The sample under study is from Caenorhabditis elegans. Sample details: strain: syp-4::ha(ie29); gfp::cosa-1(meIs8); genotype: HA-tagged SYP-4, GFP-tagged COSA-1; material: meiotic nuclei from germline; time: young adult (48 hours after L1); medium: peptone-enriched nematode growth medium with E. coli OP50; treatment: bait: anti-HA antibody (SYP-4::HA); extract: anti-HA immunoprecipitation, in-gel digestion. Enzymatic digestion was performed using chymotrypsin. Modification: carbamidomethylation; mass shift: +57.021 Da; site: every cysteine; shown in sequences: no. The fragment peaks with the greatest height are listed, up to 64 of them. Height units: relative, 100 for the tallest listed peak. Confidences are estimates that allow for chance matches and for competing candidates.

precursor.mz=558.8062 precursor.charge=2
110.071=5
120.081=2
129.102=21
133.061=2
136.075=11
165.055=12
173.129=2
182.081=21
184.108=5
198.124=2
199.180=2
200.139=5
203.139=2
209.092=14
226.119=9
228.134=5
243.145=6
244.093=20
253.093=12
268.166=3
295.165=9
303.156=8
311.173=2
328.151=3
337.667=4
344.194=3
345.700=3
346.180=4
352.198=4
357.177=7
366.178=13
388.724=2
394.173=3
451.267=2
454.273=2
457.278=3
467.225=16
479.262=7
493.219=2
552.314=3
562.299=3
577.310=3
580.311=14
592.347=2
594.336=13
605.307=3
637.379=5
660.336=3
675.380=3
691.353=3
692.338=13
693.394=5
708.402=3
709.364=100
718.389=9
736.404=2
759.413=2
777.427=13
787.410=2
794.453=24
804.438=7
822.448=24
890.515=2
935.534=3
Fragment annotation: imm H 110.071, imm Y 136.075, y1 182.081, b2-NH3 226.119, b2 243.145, int. HD 253.093, y2 295.165, b3 344.194, b6-H2O^2 346.180, int. TIH 352.198, int. IHD 366.178, b4 457.278, int. TIHD 467.225, int. IHDL 479.262, b5-NH3 577.310, b5 594.336, y5 660.336, b6-H2O 691.353, b6-NH3 692.338, b6 709.364, a7 794.453, b7-H2O 804.438, b7 822.448, b8 935.534
Best candidate: NKTIHDLLY
Probability correct: 99%
PTMs: none
Formula: C51H81N13O15
Calculated monoisotopic mass: 1115.5975 Da
Error: +0.3 ppm
Backbone bonds with an ion: 7 of 8
From protein: Large ribosomal subunit protein uL30 (rpl-7, O01802)
Location: 143-151
Precursor neutral mass: 1115.598 Da
Specificity: one end was not made by the enzyme